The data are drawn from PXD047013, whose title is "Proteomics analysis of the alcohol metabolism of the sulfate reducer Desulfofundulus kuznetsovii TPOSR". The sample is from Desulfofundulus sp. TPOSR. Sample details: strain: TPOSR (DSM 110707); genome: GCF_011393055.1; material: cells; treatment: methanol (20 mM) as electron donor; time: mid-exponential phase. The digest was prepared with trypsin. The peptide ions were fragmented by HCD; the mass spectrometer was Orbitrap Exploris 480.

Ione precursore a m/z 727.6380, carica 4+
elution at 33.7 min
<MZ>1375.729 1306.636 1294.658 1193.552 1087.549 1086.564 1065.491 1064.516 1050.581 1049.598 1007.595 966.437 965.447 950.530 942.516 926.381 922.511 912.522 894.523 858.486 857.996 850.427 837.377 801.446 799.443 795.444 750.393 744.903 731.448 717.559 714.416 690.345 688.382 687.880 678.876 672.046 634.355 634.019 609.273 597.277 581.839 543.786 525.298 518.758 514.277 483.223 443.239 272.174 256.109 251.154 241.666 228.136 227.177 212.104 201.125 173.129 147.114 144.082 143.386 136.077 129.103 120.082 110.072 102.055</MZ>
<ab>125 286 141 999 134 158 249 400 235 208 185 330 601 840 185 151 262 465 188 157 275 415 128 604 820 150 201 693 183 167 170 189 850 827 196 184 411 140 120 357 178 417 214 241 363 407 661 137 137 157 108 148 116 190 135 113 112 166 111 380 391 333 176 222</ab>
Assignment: AGDIIHDQDVEILNPDLHIATLAPNGR, probability 90%
Modifications: none | Calculated mass: 2906.4886 Da | Bonds covered: 13 of 26 | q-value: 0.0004 | From protein: DNA-directed RNA polymerase subunit alpha (rpoA, A0A1M6GAI9) | Residues: 109-135 | Neutral mass: 2906.523 Da | Order not shown by the fragments: A1-Q8, P15-D16, A20-L22, P24-R27
What each peak is: {"102.055": "imm(E)", "110.072": "imm(H)", "212.104": "int. NP", "227.177": "int. II", "228.136": "int. LN", "251.154": "int. IH", "443.239": "y4", "483.223": "b9++", "514.277": "y5", "525.298": "y10++", "581.839": "y11++", "597.277": "b11++", "678.876": "y13-H2O++", "687.880": "y13++", "688.382": "y13++ isotope", "744.903": "y14++", "799.443": "y8", "801.446": "y15++", "850.427": "b8", "857.996": "y16++", "894.523": "y9-H2O", "912.522": "y9", "922.511": "y17++", "965.447": "b9", "1049.598": "y10", "1064.516": "b10", "1193.552": "b11", "1306.636": "b12"}